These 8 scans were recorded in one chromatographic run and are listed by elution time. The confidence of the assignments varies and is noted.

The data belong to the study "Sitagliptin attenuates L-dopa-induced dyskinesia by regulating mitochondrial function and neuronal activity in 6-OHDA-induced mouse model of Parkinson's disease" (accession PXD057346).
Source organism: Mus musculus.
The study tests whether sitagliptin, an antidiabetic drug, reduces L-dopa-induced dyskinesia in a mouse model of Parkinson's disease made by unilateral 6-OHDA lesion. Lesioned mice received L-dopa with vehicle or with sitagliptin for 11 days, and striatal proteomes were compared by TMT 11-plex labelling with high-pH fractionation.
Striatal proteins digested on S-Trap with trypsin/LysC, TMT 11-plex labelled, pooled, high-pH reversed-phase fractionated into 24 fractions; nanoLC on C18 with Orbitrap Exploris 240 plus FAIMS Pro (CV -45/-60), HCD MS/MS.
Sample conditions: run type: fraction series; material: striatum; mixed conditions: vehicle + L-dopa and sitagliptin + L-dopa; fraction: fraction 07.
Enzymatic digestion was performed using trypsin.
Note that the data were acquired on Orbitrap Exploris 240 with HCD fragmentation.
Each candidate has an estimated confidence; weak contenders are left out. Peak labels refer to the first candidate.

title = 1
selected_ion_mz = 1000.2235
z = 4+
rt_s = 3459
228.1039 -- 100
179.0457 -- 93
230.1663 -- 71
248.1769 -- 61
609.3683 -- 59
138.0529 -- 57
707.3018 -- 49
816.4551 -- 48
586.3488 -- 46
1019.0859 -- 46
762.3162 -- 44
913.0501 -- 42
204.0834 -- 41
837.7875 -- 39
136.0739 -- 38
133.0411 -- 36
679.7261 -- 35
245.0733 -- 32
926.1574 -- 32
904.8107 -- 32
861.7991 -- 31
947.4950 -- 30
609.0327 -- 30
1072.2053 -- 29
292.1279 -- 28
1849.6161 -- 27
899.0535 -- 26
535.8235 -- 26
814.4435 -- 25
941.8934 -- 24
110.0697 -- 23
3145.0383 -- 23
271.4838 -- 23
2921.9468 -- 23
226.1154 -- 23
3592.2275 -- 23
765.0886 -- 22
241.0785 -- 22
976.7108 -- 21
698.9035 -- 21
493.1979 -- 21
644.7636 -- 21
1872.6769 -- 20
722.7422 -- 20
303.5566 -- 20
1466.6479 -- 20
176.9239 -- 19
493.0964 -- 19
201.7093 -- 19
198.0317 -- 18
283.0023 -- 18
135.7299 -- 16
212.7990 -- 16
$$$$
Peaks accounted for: y1 179.0457; y2 292.1279; y5 493.1979; b5(2+) 535.8235; b6(2+) 586.3488; b8(2+) 698.9035; b10(2+) 913.0501; b10(3+) 609.0327; b12(2+) 1019.0859; b12(3+) 679.7261; b18(3+) 837.7875; b21(3+) 947.4950; C(cam) immonium 133.0411; Y immonium 136.0739; cleaved tag 230.1663; b10(3+) 13C 609.3683
Sequence: [+229.1629]-K[+100.0160]K[+229.1629]SPATPQAK[+229.1629]PDGAAGM[+15.9949]AAEEEEDEYSGGLC[+57.0215]
Match probability: 35%

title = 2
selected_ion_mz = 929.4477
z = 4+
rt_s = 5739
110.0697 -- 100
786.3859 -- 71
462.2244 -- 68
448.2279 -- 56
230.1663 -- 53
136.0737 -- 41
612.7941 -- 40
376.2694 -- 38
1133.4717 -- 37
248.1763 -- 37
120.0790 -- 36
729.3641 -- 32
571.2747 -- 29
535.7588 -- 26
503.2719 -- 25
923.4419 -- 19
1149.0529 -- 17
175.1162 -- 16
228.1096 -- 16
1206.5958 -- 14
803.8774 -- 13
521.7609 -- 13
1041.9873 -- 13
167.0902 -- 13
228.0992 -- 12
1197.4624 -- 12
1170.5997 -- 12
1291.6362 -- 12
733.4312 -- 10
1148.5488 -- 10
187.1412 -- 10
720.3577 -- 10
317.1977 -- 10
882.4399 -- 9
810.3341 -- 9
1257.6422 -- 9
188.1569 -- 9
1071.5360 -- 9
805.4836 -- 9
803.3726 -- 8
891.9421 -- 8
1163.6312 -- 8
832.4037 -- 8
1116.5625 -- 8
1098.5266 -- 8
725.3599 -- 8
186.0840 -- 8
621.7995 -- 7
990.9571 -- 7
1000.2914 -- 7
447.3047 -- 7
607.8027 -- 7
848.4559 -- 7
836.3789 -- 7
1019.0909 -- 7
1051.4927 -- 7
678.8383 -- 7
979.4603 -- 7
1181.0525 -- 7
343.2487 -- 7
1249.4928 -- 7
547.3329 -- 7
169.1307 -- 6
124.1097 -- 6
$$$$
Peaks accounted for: y1 175.1162; y10 1197.4624; y26(4+) 803.8774; b1 317.1977; b2 503.2719; b4 729.3641; b5 786.3859; b6 923.4419; b6(2+) 462.2244; b7(2+) 535.7588; b8(2+) 571.2747; b9(2+) 621.7995; y10-CH4SO 1133.4717; b9-H2O(2+) 612.7941; FIDK[+229.1629] internal 733.4312; H immonium 110.0697; F immonium 120.0790; cleaved tag 230.1663
Sequence: [+229.1629]-SWPEGHFATITLTFIDK[+229.1629]N[+0.9840]GETELC[+57.0215]M[+15.9949]EGR
Match probability: 85%
Theoretical neutral mass: 3713.8111 Da

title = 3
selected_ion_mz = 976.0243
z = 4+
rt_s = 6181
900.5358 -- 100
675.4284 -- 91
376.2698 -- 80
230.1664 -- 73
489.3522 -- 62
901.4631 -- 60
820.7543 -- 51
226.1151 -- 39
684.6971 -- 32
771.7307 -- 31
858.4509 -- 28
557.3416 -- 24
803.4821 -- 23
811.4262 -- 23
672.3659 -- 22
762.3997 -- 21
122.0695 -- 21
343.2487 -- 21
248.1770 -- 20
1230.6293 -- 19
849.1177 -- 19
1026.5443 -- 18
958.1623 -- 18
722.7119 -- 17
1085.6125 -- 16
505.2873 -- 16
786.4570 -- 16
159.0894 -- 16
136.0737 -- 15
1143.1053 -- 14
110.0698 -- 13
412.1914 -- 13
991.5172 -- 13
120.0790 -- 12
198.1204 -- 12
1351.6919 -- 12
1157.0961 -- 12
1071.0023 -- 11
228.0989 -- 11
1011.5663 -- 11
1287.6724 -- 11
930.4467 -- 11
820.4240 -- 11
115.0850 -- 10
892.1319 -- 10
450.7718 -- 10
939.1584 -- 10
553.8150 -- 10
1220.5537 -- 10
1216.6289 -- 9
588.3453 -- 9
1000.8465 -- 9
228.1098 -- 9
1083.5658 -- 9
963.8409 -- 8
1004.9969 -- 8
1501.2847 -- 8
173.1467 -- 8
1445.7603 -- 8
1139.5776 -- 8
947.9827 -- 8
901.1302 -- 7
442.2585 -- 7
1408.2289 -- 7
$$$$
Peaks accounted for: y1 376.2698; y2 489.3522; y3 675.4284; y4 803.4821; y5 900.5358; y5(2+) 450.7718; y7 1085.6125; b1 343.2487; b3 557.3416; b4 672.3659; b6 930.4467; b11(2+) 1026.5443; b11(3+) 684.6971; b12(2+) 1083.5658; b12(3+) 722.7119; b13(2+) 1157.0961; b13(3+) 771.7307; b14(2+) 1230.6293; b14(3+) 820.7543; b15(3+) 858.4509; b16(2+) 1351.6919; b16(3+) 901.4631; b17(2+) 1408.2289; b17(3+) 939.1584; b18(3+) 958.1623; b19(3+) 1000.8465; y4-NH3 786.4570; y5-NH3(2+) 442.2585; y6-NH3 1011.5663; QP-CO internal 198.1204; QP internal 226.1151; PQW internal 412.1914; F immonium 120.0790; Y immonium 136.0737; W immonium 159.0894; cleaved tag 230.1664
Sequence: [+229.1629]-IVDDEEYEK[+229.1629]K[+229.1629]DNFFIELGQPQWLK[+229.1629] via the M+1 peak
Match probability: 99%
Theoretical neutral mass: 3899.1168 Da

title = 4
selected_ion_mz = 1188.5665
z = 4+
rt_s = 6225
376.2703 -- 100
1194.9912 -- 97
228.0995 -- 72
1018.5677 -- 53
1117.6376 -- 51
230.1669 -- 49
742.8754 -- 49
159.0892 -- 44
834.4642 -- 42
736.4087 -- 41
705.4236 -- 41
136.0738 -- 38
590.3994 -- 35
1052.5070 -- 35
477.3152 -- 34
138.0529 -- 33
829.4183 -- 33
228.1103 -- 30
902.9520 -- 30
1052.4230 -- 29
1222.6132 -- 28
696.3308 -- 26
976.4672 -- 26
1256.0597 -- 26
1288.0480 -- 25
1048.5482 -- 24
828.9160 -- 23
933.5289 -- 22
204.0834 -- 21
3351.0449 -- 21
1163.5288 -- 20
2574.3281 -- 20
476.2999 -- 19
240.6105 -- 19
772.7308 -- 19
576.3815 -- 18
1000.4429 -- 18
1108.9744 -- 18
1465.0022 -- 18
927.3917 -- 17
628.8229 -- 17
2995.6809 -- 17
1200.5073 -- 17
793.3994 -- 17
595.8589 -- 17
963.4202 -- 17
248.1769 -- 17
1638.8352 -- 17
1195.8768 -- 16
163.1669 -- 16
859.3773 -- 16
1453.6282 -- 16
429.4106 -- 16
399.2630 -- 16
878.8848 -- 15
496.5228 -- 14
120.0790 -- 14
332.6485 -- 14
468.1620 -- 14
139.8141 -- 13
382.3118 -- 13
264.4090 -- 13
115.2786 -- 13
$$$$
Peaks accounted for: y1 376.2703; y3 576.3815; y4 736.4087; y8 1052.5070; y10 1222.6132; b9(2+) 628.8229; b11(2+) 742.8754; b12(2+) 793.3994; b13(2+) 828.9160; F immonium 120.0790; Y immonium 136.0738; cleaved tag 230.1669; b13(2+) 13C 829.4183
Sequence: [+229.1629]-AFLERGHSELDTAFM[+15.9949]YC[+57.0215]DGQSENILGGLGLGLGSGDC[+57.0215]TVK[+229.1629] via the M+2 peak
Match probability: 50%

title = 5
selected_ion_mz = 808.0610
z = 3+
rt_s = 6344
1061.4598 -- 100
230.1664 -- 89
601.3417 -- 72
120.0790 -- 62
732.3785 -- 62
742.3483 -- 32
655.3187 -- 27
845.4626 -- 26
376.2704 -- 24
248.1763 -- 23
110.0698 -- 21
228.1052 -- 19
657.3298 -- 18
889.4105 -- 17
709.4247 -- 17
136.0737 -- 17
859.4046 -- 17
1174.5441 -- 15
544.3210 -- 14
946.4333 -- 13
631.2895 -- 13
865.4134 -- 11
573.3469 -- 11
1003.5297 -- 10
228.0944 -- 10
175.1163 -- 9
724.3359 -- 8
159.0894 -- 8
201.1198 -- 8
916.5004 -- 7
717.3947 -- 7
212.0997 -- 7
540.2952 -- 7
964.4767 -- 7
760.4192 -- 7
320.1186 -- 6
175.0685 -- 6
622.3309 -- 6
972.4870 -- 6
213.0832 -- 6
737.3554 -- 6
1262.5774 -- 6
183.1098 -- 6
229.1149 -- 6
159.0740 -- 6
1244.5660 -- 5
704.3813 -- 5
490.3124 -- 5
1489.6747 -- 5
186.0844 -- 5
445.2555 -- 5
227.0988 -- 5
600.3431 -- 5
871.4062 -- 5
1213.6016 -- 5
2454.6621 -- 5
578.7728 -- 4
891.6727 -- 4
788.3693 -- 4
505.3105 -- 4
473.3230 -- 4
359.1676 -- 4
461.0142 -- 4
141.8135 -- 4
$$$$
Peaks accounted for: no ion series assigned
Sequence: no confident match

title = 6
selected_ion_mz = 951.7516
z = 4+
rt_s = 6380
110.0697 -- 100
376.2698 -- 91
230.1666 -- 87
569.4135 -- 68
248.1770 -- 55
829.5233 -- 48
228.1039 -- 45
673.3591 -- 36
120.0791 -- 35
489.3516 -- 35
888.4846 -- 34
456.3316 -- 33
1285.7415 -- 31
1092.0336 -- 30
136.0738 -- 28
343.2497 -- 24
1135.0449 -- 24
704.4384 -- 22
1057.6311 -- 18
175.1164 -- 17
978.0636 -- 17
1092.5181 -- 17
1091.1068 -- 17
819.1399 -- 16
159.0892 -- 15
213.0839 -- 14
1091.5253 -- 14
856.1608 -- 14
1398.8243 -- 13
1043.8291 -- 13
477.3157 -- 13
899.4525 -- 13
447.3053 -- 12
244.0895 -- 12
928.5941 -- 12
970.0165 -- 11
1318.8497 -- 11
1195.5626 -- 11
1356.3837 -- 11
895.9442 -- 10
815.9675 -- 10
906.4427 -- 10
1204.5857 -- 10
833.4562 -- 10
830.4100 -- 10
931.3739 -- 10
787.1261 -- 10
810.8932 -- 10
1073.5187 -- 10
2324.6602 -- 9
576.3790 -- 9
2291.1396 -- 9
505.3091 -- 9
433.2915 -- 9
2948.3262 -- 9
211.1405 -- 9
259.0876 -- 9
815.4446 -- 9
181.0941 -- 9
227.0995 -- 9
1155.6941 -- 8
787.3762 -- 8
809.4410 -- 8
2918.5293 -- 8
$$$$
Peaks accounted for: y1 376.2698; y2 477.3157; y3 576.3790; y4 704.4384; y12(2+) 810.8932; y14(2+) 895.9442; y17(2+) 1091.5253; y18(2+) 1135.0449; b1 343.2497; b2 456.3316; b3 569.4135; b5 829.5233; b6 928.5941; b7 1057.6311; b9 1285.7415; b10 1398.8243; LP internal 211.1405; DQ internal 244.0895; H immonium 110.0697; Y immonium 136.0738; cleaved tag 230.1666; y17(2+) 13C 1092.0336
Sequence: [+229.1629]-LILPYVELDLHSYDLGIEN[+0.9840]RDATNDQVTK[+229.1629]
Match probability: 50%
Competing matches: [+229.1629]-LILPYVELDLHSYDLGIENRDATN[+0.9840]DQVTK[+229.1629] (30%)
The site of the modification is ambiguous.

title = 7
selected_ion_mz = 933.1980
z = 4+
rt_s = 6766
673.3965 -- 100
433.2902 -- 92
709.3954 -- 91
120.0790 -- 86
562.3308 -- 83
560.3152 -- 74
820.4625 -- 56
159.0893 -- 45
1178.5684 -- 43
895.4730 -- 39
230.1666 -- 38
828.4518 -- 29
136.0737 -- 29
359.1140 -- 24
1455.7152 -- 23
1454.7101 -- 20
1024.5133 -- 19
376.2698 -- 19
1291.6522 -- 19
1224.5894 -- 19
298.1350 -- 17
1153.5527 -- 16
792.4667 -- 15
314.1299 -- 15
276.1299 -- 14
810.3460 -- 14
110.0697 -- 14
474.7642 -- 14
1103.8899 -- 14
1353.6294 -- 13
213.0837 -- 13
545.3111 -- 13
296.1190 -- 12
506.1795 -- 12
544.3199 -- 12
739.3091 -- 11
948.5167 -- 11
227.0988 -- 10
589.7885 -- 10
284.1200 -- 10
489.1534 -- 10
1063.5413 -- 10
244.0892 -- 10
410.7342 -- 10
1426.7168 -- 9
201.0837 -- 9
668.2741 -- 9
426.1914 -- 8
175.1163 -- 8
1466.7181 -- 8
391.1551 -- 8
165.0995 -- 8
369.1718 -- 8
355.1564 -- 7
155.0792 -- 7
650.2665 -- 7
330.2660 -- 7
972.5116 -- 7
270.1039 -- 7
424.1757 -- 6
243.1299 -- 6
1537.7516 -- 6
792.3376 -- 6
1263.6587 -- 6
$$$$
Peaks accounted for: y1 376.2698; y2 433.2902; y3 562.3308; y4 709.3954; y5 895.4730; y6 1024.5133; y7 1153.5527; y8 1224.5894; y9 1353.6294; y10 1466.7181; y11 1537.7516; b3 560.3152; b4 673.3965; b5 820.4625; b5(2+) 410.7342; b6 948.5167; b6(2+) 474.7642; b7 1063.5413; b8 1178.5684; b8(2+) 589.7885; b9 1291.6522; b10 1454.7101; y3-H2O 544.3199; a1 330.2660; a5 792.4667; a9 1263.6587; a10 1426.7168; GP internal 155.0792; EA internal 201.0837; PD internal 213.0837; PE internal 227.0988; LE internal 243.1299; QD internal 244.0892; FQ internal 276.1299; GPE internal 284.1200; PDT-H2O internal 296.1190; PEA internal 298.1350; PDT internal 314.1299; AGPE internal 355.1564; QDD internal 359.1140; PEAA internal 369.1718; FQD internal 391.1551; FQDD internal 506.1795; F immonium 120.0790; Y immonium 136.0737; W immonium 159.0893; cleaved tag 230.1666; b10 13C 1455.7152
Sequence: K[+229.1629]SDLFQDDLYPDTAGPEAALEAEEWFEGK[+229.1629]
Match probability: 99%
Theoretical neutral mass: 3728.8139 Da

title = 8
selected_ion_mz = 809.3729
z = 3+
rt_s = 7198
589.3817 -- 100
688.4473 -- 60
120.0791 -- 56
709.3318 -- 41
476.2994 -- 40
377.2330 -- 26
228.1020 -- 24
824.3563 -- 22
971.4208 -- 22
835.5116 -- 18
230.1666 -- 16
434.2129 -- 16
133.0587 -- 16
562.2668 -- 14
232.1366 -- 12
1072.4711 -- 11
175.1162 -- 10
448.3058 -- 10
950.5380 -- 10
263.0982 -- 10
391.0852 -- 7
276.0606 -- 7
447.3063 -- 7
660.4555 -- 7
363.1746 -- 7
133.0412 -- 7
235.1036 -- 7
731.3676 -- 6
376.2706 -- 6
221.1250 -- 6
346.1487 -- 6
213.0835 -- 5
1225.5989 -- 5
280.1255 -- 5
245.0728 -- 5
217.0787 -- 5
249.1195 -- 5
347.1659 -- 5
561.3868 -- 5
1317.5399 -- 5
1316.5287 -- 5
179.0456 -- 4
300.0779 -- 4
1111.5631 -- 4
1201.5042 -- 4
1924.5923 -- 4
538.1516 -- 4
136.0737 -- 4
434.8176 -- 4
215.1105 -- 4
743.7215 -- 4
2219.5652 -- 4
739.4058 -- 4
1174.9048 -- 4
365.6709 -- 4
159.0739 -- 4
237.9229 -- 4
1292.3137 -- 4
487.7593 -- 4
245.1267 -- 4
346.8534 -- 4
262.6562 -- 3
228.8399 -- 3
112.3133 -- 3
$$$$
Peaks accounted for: y1 175.1162; y2 232.1366; y3 363.1746; y4 434.2129; y5 562.2668; y6 709.3318; y7 824.3563; y8 971.4208; y9 1072.4711; y10 1201.5042; y11 1316.5287; b1 377.2330; b2 476.2994; b3 589.3817; b4 688.4473; b5 835.5116; b6 950.5380; b8 1225.5989; y2-NH3 215.1105; y3-NH3 346.1487; a2 448.3058; a3 561.3868; a4 660.4555; DE-CO internal 217.0787; TF-CO internal 221.1250; FN[+0.9840]-CO internal 235.1036; DE internal 245.0728; TF internal 249.1195; FN[+0.9840] internal 263.0982; N[+0.9840]C[+57.0215] internal 276.0606; FQA internal 347.1659; N[+0.9840]C[+57.0215]D internal 391.0852; FN[+0.9840]C[+57.0215]D internal 538.1516; F immonium 120.0791; C(cam) immonium 133.0412; cleaved tag 230.1666; y11 13C 1317.5399
Sequence: [+229.1629]-FVLVFN[+0.9840]C[+57.0215]DETFDFQAMGR
Match probability: 90%
Theoretical neutral mass: 2425.1285 Da